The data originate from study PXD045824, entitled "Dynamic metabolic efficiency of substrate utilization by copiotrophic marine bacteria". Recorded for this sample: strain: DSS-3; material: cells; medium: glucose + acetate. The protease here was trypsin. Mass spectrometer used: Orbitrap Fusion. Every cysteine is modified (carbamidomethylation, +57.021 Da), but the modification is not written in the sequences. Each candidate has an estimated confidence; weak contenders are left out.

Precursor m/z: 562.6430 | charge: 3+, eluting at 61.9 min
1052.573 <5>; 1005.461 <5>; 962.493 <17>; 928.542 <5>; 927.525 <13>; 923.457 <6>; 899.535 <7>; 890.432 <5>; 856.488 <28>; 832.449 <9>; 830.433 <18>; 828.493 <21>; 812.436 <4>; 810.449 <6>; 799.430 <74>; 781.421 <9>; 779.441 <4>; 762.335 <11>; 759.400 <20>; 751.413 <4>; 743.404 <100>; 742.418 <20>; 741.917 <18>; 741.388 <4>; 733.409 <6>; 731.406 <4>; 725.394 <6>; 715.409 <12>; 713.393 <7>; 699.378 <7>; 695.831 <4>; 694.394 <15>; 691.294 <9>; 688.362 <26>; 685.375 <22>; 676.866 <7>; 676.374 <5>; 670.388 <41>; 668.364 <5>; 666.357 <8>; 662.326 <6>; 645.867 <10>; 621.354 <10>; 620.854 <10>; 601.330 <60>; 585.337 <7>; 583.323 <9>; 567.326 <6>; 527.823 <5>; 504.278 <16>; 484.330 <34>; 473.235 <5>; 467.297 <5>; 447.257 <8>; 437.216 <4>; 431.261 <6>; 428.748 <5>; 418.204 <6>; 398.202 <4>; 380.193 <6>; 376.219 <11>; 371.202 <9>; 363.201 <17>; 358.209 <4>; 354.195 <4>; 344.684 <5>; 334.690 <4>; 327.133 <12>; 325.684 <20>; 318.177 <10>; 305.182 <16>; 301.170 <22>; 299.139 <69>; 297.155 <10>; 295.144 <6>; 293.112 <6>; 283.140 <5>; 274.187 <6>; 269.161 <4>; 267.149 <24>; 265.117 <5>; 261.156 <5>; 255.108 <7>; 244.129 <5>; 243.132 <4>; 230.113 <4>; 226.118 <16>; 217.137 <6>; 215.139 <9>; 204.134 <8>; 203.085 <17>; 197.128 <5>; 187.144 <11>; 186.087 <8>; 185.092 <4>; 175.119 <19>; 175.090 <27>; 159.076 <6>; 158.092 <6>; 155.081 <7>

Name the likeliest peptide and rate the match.
RDVLTTGIAASPGAATGK
Est. probability: 0.99

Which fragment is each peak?
204.13	y2
226.12	internal-PGA
230.11	internal-AAS
244.13	y6-NH3++
255.11	b2-NH3
297.16	internal-PGAA
301.17	y7++
305.18	y3
334.69	b6-H2O++
344.68	y8++
358.21	y4-H2O
363.20	b7-H2O++
371.20	b3
376.22	y4
398.20	internal-PGAAT
428.75	b8++
447.26	y5
504.28	y6
567.33	b5-H2O
583.32	y7-H2O
585.34	b5
601.33	y7
688.36	y8
699.38	y16-NH3++
715.41	a7
725.39	b7-H2O
741.39	y9-H2O
743.40	b7
759.40	y9
828.49	a8
830.43	y10
856.49	b8
899.54	a9
927.53	b9

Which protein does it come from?
Pyruvate, phosphate dikinase (ppdK, Q5LTQ4, Ruegeria pomeroyi), residues 358 to 375.

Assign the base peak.
Ion: b7. m/z: 743.404. Corresponds to the first 7 residues (RDVLTTG), charge 1+.

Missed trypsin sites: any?
1, after R1.

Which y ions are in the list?
y2, y3, y4, y5, y6, y7, y8, y9 and y10.